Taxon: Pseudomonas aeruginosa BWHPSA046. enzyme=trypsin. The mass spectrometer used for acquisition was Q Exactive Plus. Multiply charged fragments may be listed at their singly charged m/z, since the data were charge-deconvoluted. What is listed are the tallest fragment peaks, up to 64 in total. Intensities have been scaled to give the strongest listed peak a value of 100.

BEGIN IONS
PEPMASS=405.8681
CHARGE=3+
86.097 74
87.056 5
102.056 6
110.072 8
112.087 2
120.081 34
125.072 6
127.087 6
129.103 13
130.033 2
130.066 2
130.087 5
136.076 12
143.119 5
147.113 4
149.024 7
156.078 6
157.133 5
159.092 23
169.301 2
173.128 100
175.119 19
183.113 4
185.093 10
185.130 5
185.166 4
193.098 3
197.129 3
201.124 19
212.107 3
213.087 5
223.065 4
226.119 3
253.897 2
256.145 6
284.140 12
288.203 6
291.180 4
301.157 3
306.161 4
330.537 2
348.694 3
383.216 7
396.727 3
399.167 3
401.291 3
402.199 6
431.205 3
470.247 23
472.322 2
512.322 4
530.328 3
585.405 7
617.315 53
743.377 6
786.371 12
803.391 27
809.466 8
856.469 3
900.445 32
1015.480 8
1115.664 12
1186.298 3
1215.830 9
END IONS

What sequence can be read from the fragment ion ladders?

Neutral precursor mass: 1214.582 Da, from m/z 405.8681 at charge 3+.

The y series goes from the C-terminus, and its starting value is water plus a proton (19.018):
y1 175.119: +156.101 = R
y3 383.216: +208.097 = a gap (could be A + H, in either order)
y4 470.247: +87.031 = S
y5 617.315: +147.068 = F
y6 803.391: +186.076 = W
y7 900.445: +97.054 = P
y8 1015.480: +115.035 = D
Delta mass, final y ion to intact peptide (MH+): 200.11 = a gap (could be L/I + S, or T + V, in either order)

Combined: (200.11 Da)DPWFS(208.097 Da)R. These steps give only the mass of each gap.

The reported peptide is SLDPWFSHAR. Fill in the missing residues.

200.11 = SL (calculated 200.116)
208.097 = HA (calculated 208.096)
Calculated mass 1214.583 Da; observed 1214.582 Da.

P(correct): 99%
Matched peaks: imm L/I = 86.10, imm H = 110.07, imm R-NH3 = 112.09, imm F = 120.08, imm W = 159.09, a2 = 173.13, y1 = 175.12, b2-H2O = 183.11, int(DP-CO) = 185.09, b2 = 201.12, int(DP) = 213.09, int(PW-CO) = 256.15, int(PW) = 284.14, y3 = 383.22, int(DPW) = 399.17, y6^2+ = 402.20, int(PWF) = 431.21, y4 = 470.25, y5 = 617.32, y6-NH3 = 786.37, y6 = 803.39, y7 = 900.45, y8 = 1015.48